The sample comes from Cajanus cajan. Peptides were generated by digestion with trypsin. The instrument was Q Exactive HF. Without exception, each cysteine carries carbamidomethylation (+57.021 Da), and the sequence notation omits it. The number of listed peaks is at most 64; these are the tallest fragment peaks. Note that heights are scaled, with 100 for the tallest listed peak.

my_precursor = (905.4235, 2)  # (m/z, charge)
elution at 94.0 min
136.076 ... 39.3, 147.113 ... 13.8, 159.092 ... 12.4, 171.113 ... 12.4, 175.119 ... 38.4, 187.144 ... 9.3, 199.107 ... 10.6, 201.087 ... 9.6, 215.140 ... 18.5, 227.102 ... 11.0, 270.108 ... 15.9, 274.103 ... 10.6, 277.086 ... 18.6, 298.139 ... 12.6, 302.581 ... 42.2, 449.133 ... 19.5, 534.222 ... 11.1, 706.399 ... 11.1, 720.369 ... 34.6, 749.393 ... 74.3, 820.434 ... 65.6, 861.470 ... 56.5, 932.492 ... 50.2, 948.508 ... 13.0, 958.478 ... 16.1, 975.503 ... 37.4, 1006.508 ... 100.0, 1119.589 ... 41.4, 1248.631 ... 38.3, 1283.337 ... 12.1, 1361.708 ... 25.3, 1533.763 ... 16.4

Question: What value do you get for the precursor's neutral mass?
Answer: A neutral mass of 1808.832 Da follows from (m/z − 1.00728) × 2.

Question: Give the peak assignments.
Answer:
y1: 175.119
y7: 749.393
y8: 820.434
y9: 1006.508
y10: 1119.589
y11: 1248.631
y12: 1361.708
y14: 1533.763
b2: 277.086
b4: 449.133
b3-CH4SO: 270.108
imm Y: 136.076
imm W: 159.092

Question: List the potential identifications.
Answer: M[Oxidation]EGDIEIWAGPLSGYR
Confidence: secure
Other contenders: none close

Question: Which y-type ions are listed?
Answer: y1, y7, y8, y9, y10, y11, y12 and y14.

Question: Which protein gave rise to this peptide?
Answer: Alpha-galactosidase (KK1_005616, A0A151U120), residues 327 to 342.

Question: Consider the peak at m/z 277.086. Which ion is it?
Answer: The ion b2 accounts for m/z 277.086: the first 2 residues (ME), charge 1+.

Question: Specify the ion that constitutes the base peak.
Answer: mz=1006.508; ion=y9; description=the last 9 residues (WAGPLSGYR), charge 1+